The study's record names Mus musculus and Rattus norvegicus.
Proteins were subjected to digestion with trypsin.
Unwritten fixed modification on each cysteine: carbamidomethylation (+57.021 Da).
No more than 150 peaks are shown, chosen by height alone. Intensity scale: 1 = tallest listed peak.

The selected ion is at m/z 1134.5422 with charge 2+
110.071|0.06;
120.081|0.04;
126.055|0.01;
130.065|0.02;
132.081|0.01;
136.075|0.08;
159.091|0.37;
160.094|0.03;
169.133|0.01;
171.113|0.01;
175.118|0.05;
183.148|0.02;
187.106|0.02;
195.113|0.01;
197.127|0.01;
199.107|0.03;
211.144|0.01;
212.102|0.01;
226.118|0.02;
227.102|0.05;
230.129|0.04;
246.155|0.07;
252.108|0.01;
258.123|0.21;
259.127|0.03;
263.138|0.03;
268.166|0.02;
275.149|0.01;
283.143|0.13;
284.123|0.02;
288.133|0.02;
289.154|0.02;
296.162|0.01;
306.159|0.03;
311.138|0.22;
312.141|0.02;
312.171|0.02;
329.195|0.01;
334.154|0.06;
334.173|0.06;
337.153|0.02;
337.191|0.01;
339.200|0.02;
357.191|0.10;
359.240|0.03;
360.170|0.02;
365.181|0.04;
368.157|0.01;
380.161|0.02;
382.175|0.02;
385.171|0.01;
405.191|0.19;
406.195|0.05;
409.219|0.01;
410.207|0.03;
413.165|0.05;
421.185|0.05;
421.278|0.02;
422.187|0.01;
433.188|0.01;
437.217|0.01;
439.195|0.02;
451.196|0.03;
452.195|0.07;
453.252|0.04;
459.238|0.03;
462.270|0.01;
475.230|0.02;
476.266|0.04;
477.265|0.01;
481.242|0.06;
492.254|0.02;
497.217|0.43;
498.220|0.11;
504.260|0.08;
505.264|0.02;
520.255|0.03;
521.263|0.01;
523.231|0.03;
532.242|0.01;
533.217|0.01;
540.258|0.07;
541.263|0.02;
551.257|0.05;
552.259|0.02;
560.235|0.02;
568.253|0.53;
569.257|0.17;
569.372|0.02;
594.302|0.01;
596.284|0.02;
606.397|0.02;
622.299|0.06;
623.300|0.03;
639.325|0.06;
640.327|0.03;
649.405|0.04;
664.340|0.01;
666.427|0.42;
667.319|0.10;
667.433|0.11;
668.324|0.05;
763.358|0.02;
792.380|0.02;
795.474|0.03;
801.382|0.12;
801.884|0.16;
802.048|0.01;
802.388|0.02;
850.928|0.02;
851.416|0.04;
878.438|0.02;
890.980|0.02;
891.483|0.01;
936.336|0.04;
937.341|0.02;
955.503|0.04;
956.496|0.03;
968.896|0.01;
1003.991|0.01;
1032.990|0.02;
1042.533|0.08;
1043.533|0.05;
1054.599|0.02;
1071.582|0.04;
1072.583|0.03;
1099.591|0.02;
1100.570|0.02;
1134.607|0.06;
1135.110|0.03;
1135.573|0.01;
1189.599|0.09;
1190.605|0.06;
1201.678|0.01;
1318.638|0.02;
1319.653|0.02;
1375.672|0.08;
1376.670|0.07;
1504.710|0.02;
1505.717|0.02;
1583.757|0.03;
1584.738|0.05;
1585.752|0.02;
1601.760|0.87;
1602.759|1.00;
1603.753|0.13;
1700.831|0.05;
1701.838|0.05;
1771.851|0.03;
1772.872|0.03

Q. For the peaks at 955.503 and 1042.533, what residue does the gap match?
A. Between the peaks lies a gap of 87.030, matching serine (S), for which the residue mass is 87.032.

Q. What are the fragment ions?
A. 120.081 -> imm. F, 136.075 -> imm. Y, 159.091 -> imm. W, 160.094 -> imm. W iso1, 169.133 -> int(VP-28), 171.113 -> int(AV), 175.118 -> y1, 183.148 -> int(PL-28), 195.113 -> int(PP), 197.127 -> int(VP), 199.107 -> int(PE-28), 211.144 -> int(PL), 227.102 -> int(PE), 230.129 -> int(WA-28), 246.155 -> y2, 258.123 -> int(WA), 259.127 -> int(WA) iso1, 268.166 -> int(AVP), 283.143 -> a2, 284.123 -> int(PEG), 306.159 -> int(FW-28), 311.138 -> b2, 312.141 -> b2 iso1, 334.154 -> int(FW), 357.191 -> int(WAV), 359.240 -> y3, 405.191 -> int(FWA), 406.195 -> int(FWA) iso1, 413.165 -> int(PEGE), 421.278 -> int(PPLI), 497.217 -> b3, 498.220 -> b3 iso1, 504.260 -> int(FWAV), 505.264 -> int(FWAV) iso1, 540.258 -> a4, 541.263 -> a4 iso1, 560.235 -> int(PEGEF), 568.253 -> b4, 569.257 -> b4 iso1, 569.372 -> y5, 639.325 -> a5, 640.327 -> a5 iso1, 649.405 -> y6-17, 666.427 -> y6, 667.319 -> b5, 667.433 -> y6 iso1, 668.324 -> b5 iso1, 792.380 -> y14-18^2+, 795.474 -> y7, 801.382 -> y14^2+, 801.884 -> y14^2+ iso1, 802.388 -> y14^2+ iso2, 850.928 -> y15^2+, 851.416 -> y15^2+ iso1, 955.503 -> y8, 956.496 -> y8 iso1, 1042.533 -> y9, 1043.533 -> y9 iso1, 1189.599 -> y10, 1190.605 -> y10 iso1, 1318.638 -> y11, 1319.653 -> y11 iso1, 1375.672 -> y12, 1376.670 -> y12 iso1, 1504.710 -> y13, 1505.717 -> y13 iso1, 1583.757 -> y14-18, 1584.738 -> y14-17, 1585.752 -> y14-17 iso1, 1601.760 -> y14, 1602.759 -> y14 iso1, 1603.753 -> y14 iso2, 1700.831 -> y15, 1701.838 -> y15 iso1, 1771.851 -> y16, 1772.872 -> y16 iso1

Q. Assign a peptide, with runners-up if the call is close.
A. YFWAVPEGEFSCEPPLIAR (confidence 0.99)

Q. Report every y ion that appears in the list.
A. y1, y2, y3, y5, y6, y7, y8, y9, y10, y11, y12, y13, y14, y15 and y16.

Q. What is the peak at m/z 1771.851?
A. The peak at m/z 1771.851 is the ion y16, which here means the last 16 residues (AVPEGEFSCEPPLIAR), charge 1+.

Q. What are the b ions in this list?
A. b2, b3, b4 and b5.

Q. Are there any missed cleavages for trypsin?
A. There are none.